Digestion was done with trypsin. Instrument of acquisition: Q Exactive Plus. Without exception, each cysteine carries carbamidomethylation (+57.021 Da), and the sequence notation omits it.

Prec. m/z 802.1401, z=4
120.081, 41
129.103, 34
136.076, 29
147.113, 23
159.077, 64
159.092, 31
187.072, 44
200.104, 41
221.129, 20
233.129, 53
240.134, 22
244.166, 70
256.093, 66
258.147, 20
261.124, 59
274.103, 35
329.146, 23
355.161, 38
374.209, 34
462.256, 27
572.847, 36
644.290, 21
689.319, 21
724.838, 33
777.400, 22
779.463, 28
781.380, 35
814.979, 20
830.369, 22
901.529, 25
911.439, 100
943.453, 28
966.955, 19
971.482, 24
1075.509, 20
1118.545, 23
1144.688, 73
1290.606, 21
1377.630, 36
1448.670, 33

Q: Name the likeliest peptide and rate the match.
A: DASVAEAWLIAQEPYLASGDFGHTVDSVEK [99%]

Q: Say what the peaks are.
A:
ion	m/z
y(1)	147.113
y(4)	462.256
y(7)	777.400
y(9)	971.482
y(10)	1118.545
y(12)	1290.606
y(13)	1377.630
y(13)^2	689.319
y(14)	1448.670
y(14)^2	724.838
y(15)^2	781.380
y(17)^2	911.439
y(20)^2	1075.509
b(2)	187.072
b(3)	274.103
b(7)	644.290
b(8)	830.369
b(9)	943.453
y(1)-H2O	129.103
y(2)-H2O	258.147
y(18)-H2O^2	966.955
b(3)-H2O	256.093
b(4)-H2O	355.161
a(2)	159.077
int. AQ	200.104
int. PY-CO	233.129
int. PY	261.124
int. AQE	329.146
int. PYL	374.209
imm. F	120.081
imm. Y	136.076
imm. W	159.092

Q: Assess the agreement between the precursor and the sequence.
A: Using the theoretical m/z of 802.1386, one obtains an error of +1.9 ppm.

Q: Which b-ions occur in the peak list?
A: b2, b3, b7, b8 and b9.

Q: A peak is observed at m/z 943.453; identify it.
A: m/z: 943.453 | Ion: b(9) | Description: the first 9 residues (DASVAEAWL), charge 1+